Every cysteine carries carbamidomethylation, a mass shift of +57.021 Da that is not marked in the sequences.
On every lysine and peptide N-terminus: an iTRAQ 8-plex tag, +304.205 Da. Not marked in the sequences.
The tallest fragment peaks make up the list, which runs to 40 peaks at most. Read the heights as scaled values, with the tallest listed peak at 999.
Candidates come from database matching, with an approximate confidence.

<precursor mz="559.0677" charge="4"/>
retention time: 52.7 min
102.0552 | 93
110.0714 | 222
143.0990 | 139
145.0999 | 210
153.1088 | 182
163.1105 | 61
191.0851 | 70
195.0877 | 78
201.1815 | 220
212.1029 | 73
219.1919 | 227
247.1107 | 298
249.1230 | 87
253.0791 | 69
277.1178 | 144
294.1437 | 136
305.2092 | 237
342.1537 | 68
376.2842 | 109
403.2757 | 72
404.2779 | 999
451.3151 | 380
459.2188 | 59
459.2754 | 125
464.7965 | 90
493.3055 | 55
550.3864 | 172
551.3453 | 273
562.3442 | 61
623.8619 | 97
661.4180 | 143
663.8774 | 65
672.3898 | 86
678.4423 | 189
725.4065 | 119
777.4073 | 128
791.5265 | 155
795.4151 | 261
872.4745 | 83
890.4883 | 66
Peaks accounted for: 451.3151 [y1 +K]; 550.3864 [y2 +V]; 678.4423 [y3 +Q]; 791.5265 [y4 +I]; 464.7965 [y5++ +H]; 493.3055 [y6++ +G]; 623.8619 [y8++ +NF]; 672.3898 [y9++ +P]; 404.2779 [b1 +V]; 551.3453 [b2 +F]; 777.4073 [b4 +ED(-18.01)]; 890.4883 [b5 +L]; 661.4180 [y3-NH3]; 663.8774 [y9-NH3++]; 872.4745 [b5-H2O]; 376.2842 [a1]; 195.0877 [int. GH]; 212.1029 [int. PN]; 249.1230 [int. FE-CO]; 277.1178 [int. FE]; 342.1537 [int. FGH]; 102.0552 [imm. E]; 110.0714 [imm. H]; 305.2092 [cleaved tag]
Possible identities:
* VFED(-18.01)LPNFGHIQVK 55%
* VFE(-18.01)DLPNFGHIQVK 35%
Localization is not certain.

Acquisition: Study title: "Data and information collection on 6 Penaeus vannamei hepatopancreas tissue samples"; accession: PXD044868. Origin (species): Penaeus vannamei. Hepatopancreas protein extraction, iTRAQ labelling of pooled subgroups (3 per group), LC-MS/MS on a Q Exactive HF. Experimental condition: material: hepatopancreas; treatment: white spot syndrome virus infection; time: 12 h post infection. The proteins had been digested by trypsin. Spectra from Q Exactive HF.